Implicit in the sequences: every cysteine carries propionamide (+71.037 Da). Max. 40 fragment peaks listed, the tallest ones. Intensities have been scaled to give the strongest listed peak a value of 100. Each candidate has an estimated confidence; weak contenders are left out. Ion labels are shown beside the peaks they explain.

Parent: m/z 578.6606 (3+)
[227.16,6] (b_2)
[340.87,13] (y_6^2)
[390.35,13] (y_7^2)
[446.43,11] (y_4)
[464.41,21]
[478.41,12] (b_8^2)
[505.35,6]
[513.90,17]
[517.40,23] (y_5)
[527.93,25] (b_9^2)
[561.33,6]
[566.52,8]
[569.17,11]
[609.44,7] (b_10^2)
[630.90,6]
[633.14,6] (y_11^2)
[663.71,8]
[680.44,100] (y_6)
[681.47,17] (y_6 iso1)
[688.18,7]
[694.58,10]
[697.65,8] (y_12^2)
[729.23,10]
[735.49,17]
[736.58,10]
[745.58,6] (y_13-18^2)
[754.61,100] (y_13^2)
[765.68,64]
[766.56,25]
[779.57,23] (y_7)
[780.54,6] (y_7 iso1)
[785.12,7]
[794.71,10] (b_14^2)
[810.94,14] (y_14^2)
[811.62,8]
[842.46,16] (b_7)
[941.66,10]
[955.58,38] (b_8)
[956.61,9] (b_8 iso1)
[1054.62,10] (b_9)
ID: ILNEEKDIVYASVIK
P(correct): 99%
Mods: none
Formula: C79H132N18O25
Monoisotopic mass: 1732.9611 Da
Precursor mass error: -0.7 ppm
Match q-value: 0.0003

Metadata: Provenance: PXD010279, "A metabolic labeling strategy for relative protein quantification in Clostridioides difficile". Sample origin: Clostridioides difficile 630. Sample details: strain: 630Δerm; material: cells; extract: cytosolic protein fraction; medium: brain heart infusion (BHI) complex medium; time: late exponential phase; internal standard: 15N-labelled cells grown on 15N-CDCM. The digesting enzyme was trypsin. The mass spectrometer used was LTQ Orbitrap Velos, with CID as the fragmentation method. Fragment tolerance: 0.5 m/z.